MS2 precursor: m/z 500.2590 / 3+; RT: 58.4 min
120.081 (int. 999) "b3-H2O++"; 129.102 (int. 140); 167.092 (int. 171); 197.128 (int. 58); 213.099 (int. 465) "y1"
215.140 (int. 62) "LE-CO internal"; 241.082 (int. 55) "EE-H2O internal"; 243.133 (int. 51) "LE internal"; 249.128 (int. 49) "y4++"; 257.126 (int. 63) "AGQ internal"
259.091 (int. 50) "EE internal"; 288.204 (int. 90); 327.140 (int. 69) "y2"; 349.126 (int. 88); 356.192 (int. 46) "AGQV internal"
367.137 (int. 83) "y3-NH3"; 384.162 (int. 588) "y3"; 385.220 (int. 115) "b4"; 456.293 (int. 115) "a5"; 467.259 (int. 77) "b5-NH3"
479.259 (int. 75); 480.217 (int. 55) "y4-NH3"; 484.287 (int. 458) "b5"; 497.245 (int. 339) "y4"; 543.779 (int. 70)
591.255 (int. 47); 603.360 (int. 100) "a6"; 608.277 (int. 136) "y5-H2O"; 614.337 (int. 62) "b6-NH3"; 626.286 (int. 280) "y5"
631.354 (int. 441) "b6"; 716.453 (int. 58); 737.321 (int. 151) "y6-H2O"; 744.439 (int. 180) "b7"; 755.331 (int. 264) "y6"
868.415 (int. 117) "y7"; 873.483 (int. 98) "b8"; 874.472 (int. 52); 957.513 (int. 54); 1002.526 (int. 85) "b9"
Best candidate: KAGQVFLEELGNH(cam) (90%)
Chemical formula: C66H103N19O21; Error: -1.6 ppm; Explained intensity: 86%; Bonds covered: 9 of 12; From protein: 2',3'-cyclic-nucleotide 3'-phosphodiesterase (CNP, P09543); Position in protein: 204-216; Order not fixed by the main ion series: K1-Q4

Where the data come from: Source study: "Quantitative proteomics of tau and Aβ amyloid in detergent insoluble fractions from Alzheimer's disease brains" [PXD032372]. The sample analysed here came from Homo sapiens. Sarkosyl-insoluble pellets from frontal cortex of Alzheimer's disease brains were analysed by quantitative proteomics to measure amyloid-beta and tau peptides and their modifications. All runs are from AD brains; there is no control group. Experimental condition: material: frontal cortex; clinical group: Alzheimer's disease. Protein cleavage by Lys-N. Mass spectrometer: Orbitrap Eclipse. Fragmentation method: HCD.